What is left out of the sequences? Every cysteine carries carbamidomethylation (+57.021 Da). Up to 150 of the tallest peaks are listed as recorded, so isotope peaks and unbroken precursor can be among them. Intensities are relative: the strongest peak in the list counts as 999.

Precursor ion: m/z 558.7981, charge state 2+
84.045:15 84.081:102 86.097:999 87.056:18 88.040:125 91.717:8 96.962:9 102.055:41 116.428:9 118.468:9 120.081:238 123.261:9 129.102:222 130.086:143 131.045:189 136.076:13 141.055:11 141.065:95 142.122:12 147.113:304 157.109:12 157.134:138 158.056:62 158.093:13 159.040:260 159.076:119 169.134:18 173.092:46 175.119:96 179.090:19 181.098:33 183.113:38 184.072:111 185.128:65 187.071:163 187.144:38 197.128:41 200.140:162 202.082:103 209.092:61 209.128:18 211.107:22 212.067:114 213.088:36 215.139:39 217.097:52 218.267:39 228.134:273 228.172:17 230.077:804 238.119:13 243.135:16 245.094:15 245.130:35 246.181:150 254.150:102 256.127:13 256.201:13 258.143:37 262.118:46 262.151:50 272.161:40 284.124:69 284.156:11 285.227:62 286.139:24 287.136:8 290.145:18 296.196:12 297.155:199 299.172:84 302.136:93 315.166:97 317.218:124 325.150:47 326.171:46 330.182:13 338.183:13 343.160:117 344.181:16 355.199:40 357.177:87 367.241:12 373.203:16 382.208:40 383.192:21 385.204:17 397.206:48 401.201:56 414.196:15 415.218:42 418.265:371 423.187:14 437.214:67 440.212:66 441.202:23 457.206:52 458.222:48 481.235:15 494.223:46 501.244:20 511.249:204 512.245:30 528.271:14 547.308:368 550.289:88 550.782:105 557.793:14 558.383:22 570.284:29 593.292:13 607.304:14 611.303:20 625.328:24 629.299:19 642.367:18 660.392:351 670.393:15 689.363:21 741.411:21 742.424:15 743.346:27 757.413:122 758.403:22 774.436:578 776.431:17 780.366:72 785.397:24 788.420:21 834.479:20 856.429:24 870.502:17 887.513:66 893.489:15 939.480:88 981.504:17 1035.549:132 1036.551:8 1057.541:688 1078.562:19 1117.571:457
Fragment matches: y1 +K (147.113), y2 +V (246.181), y3 +A (317.218), y4 +T (418.265), y5 +E (547.308), y6 +I (660.392), y7 +N (774.436), y8 +L (887.513), b1 +[Carbamyl]-D (159.040), b2 +A (230.077), b3 +L (343.160), b4 +N (457.206), b5 +I (570.284), y1-H2O (129.102), y1-NH3 (130.086), y2-H2O (228.172), y7-NH3 (757.413), b2-H2O (212.067), b3-H2O (325.150), a1 (131.045), a2 (202.082), a3 (315.166), p-NH3²⁺ (550.289), internal AL-CO (157.134), internal TA (173.092), internal AL (185.128), internal LN-CO (200.140), internal IE-CO (215.139), internal LN (228.134), internal IE (243.135), internal TAV-H2O (254.150), internal TAV (272.161), internal ETA-H2O (284.124), internal ALN (299.172), internal ETA (302.136), internal IET-H2O (326.171), internal IET (344.181), internal NIE (357.177), internal ETAV (401.201), internal IETA (415.218), internal NIET (458.222), imm E-H2O (84.045), imm K-NH3 (84.081), imm L/I (86.097), imm N (87.056), imm D (88.040), imm E (102.055)
Candidates: {"[Carbamyl]-DALNIETAVK": "85%"}
Mods: carbamylation on the N-terminus
Calculated monoisotopic mass: 1115.5823 Da
Mass error: -0.5 ppm
Share of listed intensity explained: 61%
Cleavages seen: 9 of 9
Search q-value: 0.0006
Protein's organism: Mus musculus
Precursor neutral mass: 1115.582 Da

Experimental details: The biological source of the sample is Mus musculus. Sample conditions: strain: C57BL/6; material: knee joint cartilage; health: osteoarthritis (anterior cruciate ligament transection). The proteins underwent trypsin digestion. Analysis was carried out on Q Exactive HF.